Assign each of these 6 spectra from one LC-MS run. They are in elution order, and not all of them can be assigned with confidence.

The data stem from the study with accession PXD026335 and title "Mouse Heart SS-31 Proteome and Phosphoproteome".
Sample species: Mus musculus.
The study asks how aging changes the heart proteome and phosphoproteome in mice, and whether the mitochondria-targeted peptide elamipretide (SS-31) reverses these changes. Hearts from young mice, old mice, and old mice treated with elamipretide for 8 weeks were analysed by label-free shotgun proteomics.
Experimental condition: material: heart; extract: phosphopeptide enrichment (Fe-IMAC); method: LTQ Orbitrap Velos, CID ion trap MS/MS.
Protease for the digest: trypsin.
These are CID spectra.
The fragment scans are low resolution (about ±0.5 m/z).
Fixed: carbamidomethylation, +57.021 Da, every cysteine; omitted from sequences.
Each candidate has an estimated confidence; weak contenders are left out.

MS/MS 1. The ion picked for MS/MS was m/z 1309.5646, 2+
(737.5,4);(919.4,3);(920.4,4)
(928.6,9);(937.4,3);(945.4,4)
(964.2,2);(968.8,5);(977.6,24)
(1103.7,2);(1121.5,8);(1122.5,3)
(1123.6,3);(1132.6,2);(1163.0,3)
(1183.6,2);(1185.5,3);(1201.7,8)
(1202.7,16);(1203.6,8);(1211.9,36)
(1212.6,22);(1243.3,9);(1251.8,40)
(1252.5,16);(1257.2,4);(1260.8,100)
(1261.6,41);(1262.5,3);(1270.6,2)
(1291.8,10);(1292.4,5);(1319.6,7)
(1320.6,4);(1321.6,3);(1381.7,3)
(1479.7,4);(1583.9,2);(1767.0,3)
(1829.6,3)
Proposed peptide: [Gln->pyro-Glu]-QSLGES[Phospho]PRTLS[Phospho]PTPSAEGYQDVR [35%]; alternatively [Gln->pyro-Glu]-QSLGES[Phospho]PRTLSPTPS[Phospho]AEGYQDVR [15%]; alternatively [Gln->pyro-Glu]-QSLGESPRTLSPT[Phospho]PS[Phospho]AEGYQDVR [10%]; alternatively [Gln->pyro-Glu]-QS[Phospho]LGESPRTLS[Phospho]PTPSAEGYQDVR [10%]; alternatively something else [30%]
Precursor neutral mass: 2617.115 Da
Assigned peaks for the leading candidate: 1260.8 (precursor-98^2+), 977.6 (y_17^2+), 928.6 (y_17-98^2+), 1201.7 (b_11-98 or y_21-18^2+), 1121.5 (y_10), 1319.6 (y_12), 737.5 (y_6), 1320.6 (y_12 isotope), 1479.7 (b_13-18), 919.4 (y_8-18), 937.4 (y_8), 1122.5 (y_10 isotope), 1583.9 (b_15-98), 1132.6 (b_10)

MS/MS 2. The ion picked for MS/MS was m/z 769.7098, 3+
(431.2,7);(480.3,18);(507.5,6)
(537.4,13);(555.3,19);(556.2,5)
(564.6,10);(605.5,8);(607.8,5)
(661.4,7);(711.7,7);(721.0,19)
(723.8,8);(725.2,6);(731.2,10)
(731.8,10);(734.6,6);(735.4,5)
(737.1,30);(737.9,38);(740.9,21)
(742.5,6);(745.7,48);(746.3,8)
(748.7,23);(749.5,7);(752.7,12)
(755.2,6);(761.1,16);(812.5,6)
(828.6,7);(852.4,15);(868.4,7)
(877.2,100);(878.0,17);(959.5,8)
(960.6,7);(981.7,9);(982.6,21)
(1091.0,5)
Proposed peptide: VSSAPIPCPSPSPAPSAVPS[Phospho]PPK [85%]; alternatively something else [15%]
Modified residues: phosphorylation on S20 | Precursor neutral mass: 2306.108 Da | Order not shown by the fragments: V1-I6, P7-C8, P9-S12, P13-A14, P15-V18, P19-K23
Assigned peaks: 877.2 (y_17^2+), 737.1 (precursor-98^3+), 748.7 (y_15^2+), 555.3 (b_6), 480.3 (y_9^2+), 852.4 (b_18^2+), 537.4 (b_6-18), 564.6 (y_11^2+), 605.5 (y_5), 959.5 (y_9), 431.2 (y_9-98^2+), 812.5 (b_8), 507.5 (y_5-98), 556.2 (b_6 isotope)

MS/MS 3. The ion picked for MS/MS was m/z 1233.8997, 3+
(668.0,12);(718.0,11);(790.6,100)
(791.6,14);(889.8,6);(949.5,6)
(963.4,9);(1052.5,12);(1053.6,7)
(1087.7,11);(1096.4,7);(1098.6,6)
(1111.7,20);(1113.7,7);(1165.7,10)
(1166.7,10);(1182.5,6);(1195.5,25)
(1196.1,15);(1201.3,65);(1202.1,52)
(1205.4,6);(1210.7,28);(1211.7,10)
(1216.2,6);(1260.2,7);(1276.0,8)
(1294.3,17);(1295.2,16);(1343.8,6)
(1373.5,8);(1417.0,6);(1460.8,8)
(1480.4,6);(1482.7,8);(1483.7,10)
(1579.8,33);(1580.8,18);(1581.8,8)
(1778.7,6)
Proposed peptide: SPSANSPQSSAVS[Phospho]PTPDITSEPPGYIYSSNFHAVK [60%]; alternatively SPSANSPQSSAVSPT[Phospho]PDITSEPPGYIYSSNFHAVK [20%]; alternatively something else [20%]
Precursor neutral mass: 3698.677 Da
Assigned peaks for the leading candidate: 790.6 (y_14^2+), 1201.3 (precursor-98^3+), 1579.8 (y_14), 1210.7 (y_22^2+), 1111.7 (y_20^2+), 1580.8 (y_14 isotope), 1294.3 (y_23^2+), 1052.5 (y_9), 1165.7 (y_10), 1482.7 (y_13), 1276.0 (b_26-98^2+), 1053.6 (y_9 isotope), 1113.7 (b_12), 1096.4 (b_12-17), 1343.8 (y_24^2+), 1182.5 (b_13-98)

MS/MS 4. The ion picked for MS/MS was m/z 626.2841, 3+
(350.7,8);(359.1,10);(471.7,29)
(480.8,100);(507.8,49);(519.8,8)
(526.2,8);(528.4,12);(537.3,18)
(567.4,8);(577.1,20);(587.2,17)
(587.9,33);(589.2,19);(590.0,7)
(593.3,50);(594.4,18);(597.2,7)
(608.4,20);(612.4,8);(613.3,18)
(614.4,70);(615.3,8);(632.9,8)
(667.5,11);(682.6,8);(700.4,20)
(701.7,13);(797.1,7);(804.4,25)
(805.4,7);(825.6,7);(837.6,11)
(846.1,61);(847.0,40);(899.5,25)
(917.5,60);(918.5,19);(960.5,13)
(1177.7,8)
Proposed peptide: TPVDYIDLPYSSS[Phospho]PSR [80%]; alternatively TPVDYIDLPYSS[Phospho]SPSR [5%]; alternatively something else [15%]
Precursor neutral mass: 1875.830 Da
Assigned peaks for the leading candidate: 480.8 (y_8^2+), 917.5 (b_8), 593.3 (precursor-98^3+), 507.8 (b_9^2+), 804.4 (b_7), 700.4 (y_6), 918.5 (b_8 isotope), 589.2 (b_10^2+), 537.3 (y_9^2+), 613.3 (y_5), 960.5 (y_8), 528.4 (y_9-18^2+), 667.5 (b_12-18^2+), 359.1 (y_3), 632.9 (b_11^2+), 526.2 (y_4), 1177.7 (b_10), 350.7 (y_6^2+), 805.4 (b_7 isotope)

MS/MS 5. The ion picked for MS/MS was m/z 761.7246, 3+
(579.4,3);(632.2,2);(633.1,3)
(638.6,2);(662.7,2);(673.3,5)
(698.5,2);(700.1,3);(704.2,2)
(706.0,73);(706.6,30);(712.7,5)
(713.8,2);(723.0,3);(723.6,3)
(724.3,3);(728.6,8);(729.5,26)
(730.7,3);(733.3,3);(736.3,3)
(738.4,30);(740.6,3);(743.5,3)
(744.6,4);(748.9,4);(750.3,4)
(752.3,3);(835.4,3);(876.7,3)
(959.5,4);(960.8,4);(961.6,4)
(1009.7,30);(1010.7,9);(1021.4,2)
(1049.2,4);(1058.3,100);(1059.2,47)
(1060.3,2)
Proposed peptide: APPPVAYNPIHS[Phospho]PSYPLAAIK [75%]; alternatively APPPVAYNPIHSPS[Phospho]YPLAAIK [10%]; alternatively something else [15%]
Precursor neutral mass: 2282.152 Da
Assigned peaks for the leading candidate: 1058.3 (y_19^2+), 706.0 (b_14-98^2+ or y_19^3+), 1009.7 (y_18^2+), 738.4 (y_20^3+), 729.5 (precursor-98^3+), 959.5 (y_9)

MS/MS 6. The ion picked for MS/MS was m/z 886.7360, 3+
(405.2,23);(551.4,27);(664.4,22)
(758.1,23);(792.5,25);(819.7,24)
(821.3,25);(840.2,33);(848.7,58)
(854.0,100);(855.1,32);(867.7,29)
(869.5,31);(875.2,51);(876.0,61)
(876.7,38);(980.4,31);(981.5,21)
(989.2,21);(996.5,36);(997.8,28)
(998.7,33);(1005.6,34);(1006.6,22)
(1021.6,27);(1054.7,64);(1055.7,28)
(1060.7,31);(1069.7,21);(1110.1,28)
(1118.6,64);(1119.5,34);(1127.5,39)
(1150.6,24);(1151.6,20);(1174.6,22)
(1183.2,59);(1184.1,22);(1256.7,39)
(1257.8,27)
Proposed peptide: RIEGGSS[Phospho]NVFSM[Oxidation]FEQTQIQEFK [45%]; alternatively RIEGGS[Phospho]SNVFSM[Oxidation]FEQTQIQEFK [40%]; alternatively something else [15%]
Precursor neutral mass: 2657.186 Da
Assigned peaks for the leading candidate: 854.0 (precursor-98^3+), 1118.6 (b_19^2+), 1054.7 (b_18^2+), 1183.2 (b_20^2+), 1127.5 (b_10), 1256.7 (b_21^2+), 1005.6 (b_18-98^2+), 840.2 (y_13^2+), 980.4 (b_9), 551.4 (y_4), 1021.6 (y_8), 792.5 (y_6), 819.7 (b_14^2+), 1150.6 (y_9), 405.2 (y_3-18), 664.4 (y_5), 981.5 (b_9 isotope), 1069.7 (b_19-98^2+), 989.2 (b_17-18^2+), 1151.6 (y_9 isotope)